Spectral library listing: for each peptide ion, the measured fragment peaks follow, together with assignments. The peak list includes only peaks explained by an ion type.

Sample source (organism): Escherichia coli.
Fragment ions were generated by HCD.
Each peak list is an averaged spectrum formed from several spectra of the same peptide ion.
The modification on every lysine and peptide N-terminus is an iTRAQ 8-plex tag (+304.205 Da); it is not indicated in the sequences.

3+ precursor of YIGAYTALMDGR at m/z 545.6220
104.054 13 Imm-M
136.077 100 Imm-Y
145.100 11 int TA-CO
157.135 4 int AL-CO
158.094 10 y1-NH3
171.114 3 int IG
173.094 7 int TA
175.121 9 y1
185.130 3 int AL
215.117 6 y2-NH3
232.143 55 y2
237.126 3 int YT-CO
247.110 7 int YT-H2O
265.121 3 int YT
305.212 15 intact tag
330.144 4 y3-NH3
347.170 9 y3
440.283 12 a1
461.186 3 y4-NH3
468.278 42 b1
478.212 15 y4
581.364 10 b2
591.298 18 y5
638.385 28 b3
662.335 17 y6
681.428 7 a4
709.423 22 b4
763.385 12 y7
872.490 4 b5
926.446 4 y8
955.530 3 b6-H2O
P(correct): 0.99

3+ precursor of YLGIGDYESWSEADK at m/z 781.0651
102.056 18 Imm-E
136.077 62 Imm-Y
159.093 100 Imm-W
305.211 26 intact tag
440.282 14 a1
451.318 53 y1
468.277 33 b1
566.347 20 y2
581.361 19 b2
637.383 22 y3
638.386 26 b3
751.469 13 b4
752.462 7 b4 13C
766.422 11 y4
853.459 24 y5
923.521 28 b6
1086.575 8 b7
1215.619 11 b8
1302.647 7 b9
P(correct): 0.99

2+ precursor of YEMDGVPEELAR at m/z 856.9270
102.056 11 Imm-E
136.077 38 Imm-Y
158.093 14 y1-NH3
175.120 81 y1
229.130 8 y2-NH3
246.156 8 y2
305.211 34 intact tag
356.148 37 int PEE
359.242 25 y3
440.280 26 a1
468.277 54 b1
469.230 9 int PEEL
488.283 26 y4
569.320 9 a2
597.322 30 b2
697.363 21 y6-NH3
714.383 50 y6
843.385 20 b4
870.474 100 y8
900.411 21 b5
901.402 10 b5 13C
985.498 12 y9
999.481 29 b6
1116.547 25 y10
1245.586 30 y11
P(correct): 0.99

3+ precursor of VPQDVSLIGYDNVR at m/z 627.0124
136.076 10 Imm-Y
175.120 35 y1
305.210 20 intact tag
341.147 30 int PQD
376.286 7 a1
388.233 16 y3
404.280 100 b1
666.322 9 y5
723.345 47 y6
744.418 18 b4
836.430 21 y7
912.512 11 b6-H2O
930.526 5 b6
949.511 9 y8
1036.545 12 y9
P(correct): 0.99

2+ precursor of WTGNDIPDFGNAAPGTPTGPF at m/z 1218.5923
127.088 19 int PG-CO
155.083 47 int PG
171.114 10 int TP-CO
181.098 11 int TP-H2O
199.109 13 int TP
229.117 6 int DI
238.120 21 int PGT-H2O
256.131 36 int PGT
263.141 75 y2
305.212 13 intact tag
320.162 59 y3
353.184 5 int PGTP
421.211 12 y4
454.231 9 int PGTPT
491.292 27 b1
500.253 8 y5-H2O
511.256 9 int PGTPTG
518.265 100 y5
531.219 5 int PDFGN
592.345 8 b2
601.306 12 y6-H2O
602.262 6 int PDFGNA
619.313 12 y6
755.380 14 y8-H2O
763.401 10 b4
773.388 61 y8
844.415 5 y9
878.434 88 b5
963.518 11 a6
991.520 60 b6
1203.593 14 b8
1592.790 10 b12
1663.813 11 b13
P(correct): 0.99

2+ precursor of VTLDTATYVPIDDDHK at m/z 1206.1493
110.073 15 Imm-H
305.212 41 intact tag
376.287 19 a1
404.282 100 b1
451.319 46 y1
487.320 18 b2-H2O
505.330 28 b2
588.380 79 y2
600.405 4 b3-H2O
618.419 21 b3
693.288 9 int PIDDDH
703.407 17 y3
733.443 57 b4
818.434 11 y4
834.492 12 b5
877.535 5 a6
887.513 4 b6-H2O
905.526 15 b6
933.454 4 y5
934.469 4 y5 13C
988.571 21 b7-H2O
1006.567 14 b7
1143.608 54 y7
1169.630 13 b8
1197.646 5 p-NH3++
1242.668 10 y8
1268.708 21 b9
P(correct): 0.99